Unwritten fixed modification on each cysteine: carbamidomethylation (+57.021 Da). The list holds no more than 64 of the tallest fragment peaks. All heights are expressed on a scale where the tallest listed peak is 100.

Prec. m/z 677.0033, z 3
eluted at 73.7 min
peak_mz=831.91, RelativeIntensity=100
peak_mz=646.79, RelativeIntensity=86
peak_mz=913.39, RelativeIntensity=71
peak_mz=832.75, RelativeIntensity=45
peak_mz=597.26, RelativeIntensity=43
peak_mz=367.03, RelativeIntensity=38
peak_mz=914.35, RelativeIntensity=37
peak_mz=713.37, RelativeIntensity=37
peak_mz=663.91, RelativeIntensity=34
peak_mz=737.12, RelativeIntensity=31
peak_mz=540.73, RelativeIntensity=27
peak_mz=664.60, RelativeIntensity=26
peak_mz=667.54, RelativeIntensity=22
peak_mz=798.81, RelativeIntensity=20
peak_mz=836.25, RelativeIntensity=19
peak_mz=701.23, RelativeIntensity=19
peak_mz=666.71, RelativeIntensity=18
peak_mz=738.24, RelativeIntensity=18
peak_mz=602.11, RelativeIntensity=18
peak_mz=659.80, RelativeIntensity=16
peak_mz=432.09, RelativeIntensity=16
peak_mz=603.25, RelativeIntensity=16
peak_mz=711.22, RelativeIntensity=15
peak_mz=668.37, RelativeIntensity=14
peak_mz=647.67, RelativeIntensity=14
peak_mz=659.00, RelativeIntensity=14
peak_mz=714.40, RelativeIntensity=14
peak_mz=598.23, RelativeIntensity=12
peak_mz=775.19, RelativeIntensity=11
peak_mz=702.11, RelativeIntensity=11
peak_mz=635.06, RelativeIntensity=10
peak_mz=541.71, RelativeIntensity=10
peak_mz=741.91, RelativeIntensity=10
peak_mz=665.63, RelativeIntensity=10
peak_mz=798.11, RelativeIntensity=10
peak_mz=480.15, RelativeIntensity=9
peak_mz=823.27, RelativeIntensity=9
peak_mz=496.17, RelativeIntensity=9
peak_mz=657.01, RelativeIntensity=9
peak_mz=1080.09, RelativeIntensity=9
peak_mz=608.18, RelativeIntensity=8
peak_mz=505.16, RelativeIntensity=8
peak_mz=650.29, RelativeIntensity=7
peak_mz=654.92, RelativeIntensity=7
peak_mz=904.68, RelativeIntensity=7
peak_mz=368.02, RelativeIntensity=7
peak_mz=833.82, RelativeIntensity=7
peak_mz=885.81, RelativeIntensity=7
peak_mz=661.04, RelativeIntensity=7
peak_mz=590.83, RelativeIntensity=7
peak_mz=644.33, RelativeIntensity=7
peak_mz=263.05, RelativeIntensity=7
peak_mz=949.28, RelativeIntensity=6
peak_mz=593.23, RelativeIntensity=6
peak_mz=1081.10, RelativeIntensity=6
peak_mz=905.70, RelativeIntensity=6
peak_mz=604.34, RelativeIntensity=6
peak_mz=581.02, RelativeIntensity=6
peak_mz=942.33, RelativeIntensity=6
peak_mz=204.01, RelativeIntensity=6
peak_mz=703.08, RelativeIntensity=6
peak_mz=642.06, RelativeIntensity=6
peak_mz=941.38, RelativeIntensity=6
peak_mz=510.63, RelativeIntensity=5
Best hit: GPGTAM[+15.9949]EYSVALVEQLYGK
P(correct): 90%
Close rivals: none found
Formula: C90H141N21O30S
Calculated mass: 2027.9874 Da
Precursor mass error: +0.3 ppm
Intensity explained: 49%
Bonds covered: 8 of 18
Order taken from the database: G1-V10, G18-K19
Assignments: 204.01: y2, 367.03: y3, 368.02: y3 isotope, 480.15: y4, 496.17: b10-H2O²⁺, 505.16: b10²⁺, 510.63: y9²⁺, 540.73: b11²⁺, 597.26: b12²⁺, 608.18: y5, 642.06: b7-H2O, 646.79: b13²⁺, 711.22: b14²⁺, 737.12: y6, 738.24: y6 isotope, 775.19: b15²⁺, 823.27: y14²⁺ or b8, 831.91: b16²⁺, 836.25: y7, 913.39: b17²⁺, 949.28: y8, 1080.09: b11, 1081.10: b11 isotope

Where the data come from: Enzyme: trypsin. The peptide ions were fragmented by CID. The fragment scans are low resolution (about ±0.5 m/z).